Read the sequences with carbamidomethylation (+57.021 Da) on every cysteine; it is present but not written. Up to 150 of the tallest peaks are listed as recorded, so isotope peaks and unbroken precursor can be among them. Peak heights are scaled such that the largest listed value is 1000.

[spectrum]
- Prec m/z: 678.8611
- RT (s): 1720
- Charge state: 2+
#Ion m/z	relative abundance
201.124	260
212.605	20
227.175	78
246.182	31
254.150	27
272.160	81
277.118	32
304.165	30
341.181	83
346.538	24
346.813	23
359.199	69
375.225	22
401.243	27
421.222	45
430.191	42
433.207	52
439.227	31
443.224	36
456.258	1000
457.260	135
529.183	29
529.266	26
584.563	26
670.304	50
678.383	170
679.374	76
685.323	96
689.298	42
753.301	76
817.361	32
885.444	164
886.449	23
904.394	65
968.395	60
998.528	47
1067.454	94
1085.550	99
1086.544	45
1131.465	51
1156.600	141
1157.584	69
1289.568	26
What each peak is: y4 (456.258); y6 (685.323); y7 (885.444); y7++ (443.224); y9 (1085.550); y10 (1156.600); b2 (201.124); b3 (272.160); b4 (359.199); b9 (998.528); y4-NH3 (439.227); b3-H2O (254.150); b4-H2O (341.181); SIK(+72.02) internal (401.243); K(+72.02)ND internal (430.191); y4 iso1 (457.260); y7 iso1 (886.449); y9 iso1 (1086.544)
Suggested sequence: TVASIK(+72.02)NDPPSR, 0.90
Modifications: lactylation on K6 | Calculated mass: 1355.7045 Da | Precursor error: +2.3 ppm | Explained intensity: 66% | Backbone bonds with an ion: 7 of 11 | Organism: Homo sapiens | Measured neutral mass: 1355.708 Da

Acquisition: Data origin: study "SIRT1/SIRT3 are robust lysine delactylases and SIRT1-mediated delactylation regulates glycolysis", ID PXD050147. This one is from Homo sapiens. Sample conditions: strain: HepG2; material: cells; health: hepatoblastoma; genotype: wild type; extract: lysine lactylation peptide enrichment (pan anti-Kla). The peptides result from digestion with trypsin. Setup: Q Exactive HF, HCD.